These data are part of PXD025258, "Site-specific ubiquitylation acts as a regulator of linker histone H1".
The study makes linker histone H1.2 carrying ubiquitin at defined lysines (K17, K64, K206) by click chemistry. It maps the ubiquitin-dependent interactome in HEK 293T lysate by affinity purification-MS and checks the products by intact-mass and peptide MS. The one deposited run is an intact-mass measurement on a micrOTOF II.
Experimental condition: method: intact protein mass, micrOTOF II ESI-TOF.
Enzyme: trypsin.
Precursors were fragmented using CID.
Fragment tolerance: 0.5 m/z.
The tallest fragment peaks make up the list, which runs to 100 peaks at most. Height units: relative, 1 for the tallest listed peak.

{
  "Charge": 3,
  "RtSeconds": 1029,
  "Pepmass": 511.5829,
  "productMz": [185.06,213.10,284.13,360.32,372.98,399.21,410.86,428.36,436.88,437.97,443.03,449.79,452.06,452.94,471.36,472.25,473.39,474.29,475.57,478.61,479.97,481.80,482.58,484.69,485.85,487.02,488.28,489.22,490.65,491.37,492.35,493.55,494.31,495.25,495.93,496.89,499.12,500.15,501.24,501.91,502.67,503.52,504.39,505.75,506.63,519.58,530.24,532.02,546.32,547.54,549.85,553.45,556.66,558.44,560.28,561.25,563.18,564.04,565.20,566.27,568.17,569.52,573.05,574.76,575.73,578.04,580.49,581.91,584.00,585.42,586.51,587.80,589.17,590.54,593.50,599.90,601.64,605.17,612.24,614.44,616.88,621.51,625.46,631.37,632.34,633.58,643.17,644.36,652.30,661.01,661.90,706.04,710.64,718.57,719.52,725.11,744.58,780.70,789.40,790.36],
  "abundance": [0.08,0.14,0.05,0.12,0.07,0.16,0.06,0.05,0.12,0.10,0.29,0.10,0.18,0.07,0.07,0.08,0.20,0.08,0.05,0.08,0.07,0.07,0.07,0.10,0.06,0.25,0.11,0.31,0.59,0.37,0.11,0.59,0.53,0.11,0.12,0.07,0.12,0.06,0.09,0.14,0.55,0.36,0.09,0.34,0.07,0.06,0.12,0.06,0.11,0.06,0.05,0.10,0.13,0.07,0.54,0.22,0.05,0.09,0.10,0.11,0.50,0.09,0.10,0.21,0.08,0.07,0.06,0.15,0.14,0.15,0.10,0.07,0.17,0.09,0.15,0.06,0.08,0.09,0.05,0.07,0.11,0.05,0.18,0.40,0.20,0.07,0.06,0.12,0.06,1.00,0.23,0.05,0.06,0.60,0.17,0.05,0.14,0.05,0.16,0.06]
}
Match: PDADFDKLAAEQGR (prob. 0.99)
Mods: none; Monoisotopic mass: 1531.7267 Da; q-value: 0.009; Measured neutral mass: 1531.727 Da
Fragment annotation: 185.06 = a2; 213.10 = b2; 284.13 = b3; 360.32 = y3; 399.21 = b4; 436.88 = y8^2+; 452.06 = b8^2+; 489.22 = y4; 505.75 = parent-18^3+; 546.32 = b5; 560.28 = y5; 561.25 = y5 iso1; 568.17 = y10^2+; 625.46 = y11^2+; 631.37 = y6; 632.34 = y6 iso1; 661.01 = y12^2+; 718.57 = y13^2+; 789.40 = b7; 790.36 = b7 iso1